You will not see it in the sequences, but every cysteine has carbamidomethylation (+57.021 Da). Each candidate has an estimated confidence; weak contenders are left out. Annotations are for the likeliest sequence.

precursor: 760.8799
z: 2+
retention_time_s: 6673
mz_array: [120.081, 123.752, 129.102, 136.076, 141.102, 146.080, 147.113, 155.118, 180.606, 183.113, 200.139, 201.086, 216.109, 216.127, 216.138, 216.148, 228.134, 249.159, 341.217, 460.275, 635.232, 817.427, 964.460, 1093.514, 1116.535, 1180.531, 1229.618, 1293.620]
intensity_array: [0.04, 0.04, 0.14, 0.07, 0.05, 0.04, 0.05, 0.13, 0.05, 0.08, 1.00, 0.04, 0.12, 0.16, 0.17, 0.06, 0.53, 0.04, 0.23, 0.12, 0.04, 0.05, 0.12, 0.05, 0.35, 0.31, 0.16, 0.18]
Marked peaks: y1 +K (147.113) | y4 +EAL (460.275) | y7 +DEI (817.427) | y8 +M(ox) (964.460) | y9 +E (1093.514) | y10 +S (1180.531) | y11 +I (1293.620) | b2 +NI (228.134) | b3 +I (341.217) | y1-18 (129.102) | y10-64 (1116.535) | y11-64 (1229.618) | a2 (200.139) | int. EA (201.086)
Peptide: NIISEM(ox)DEIEALK, 99%
Modified residues: oxidation on M6 | Molecular formula: C64H109N15O25S | Calculated monoisotopic mass: 1519.7440 Da | Precursor mass error: +0.8 ppm | Share of listed intensity explained: 76% | Neutral mass: 1519.745 Da | Residues the ladder does not order: N1-I2, D7-I9, E10-L12

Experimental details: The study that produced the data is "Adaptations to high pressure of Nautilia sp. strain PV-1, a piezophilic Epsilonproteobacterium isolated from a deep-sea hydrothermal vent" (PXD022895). Species: Nautilia sp. PV-1. Recorded for this sample: strain: PV-1; material: cells; genome: NZ_CP026530. Protein digestion was performed with trypsin. Tandem mass spectra were obtained on Q Exactive HF.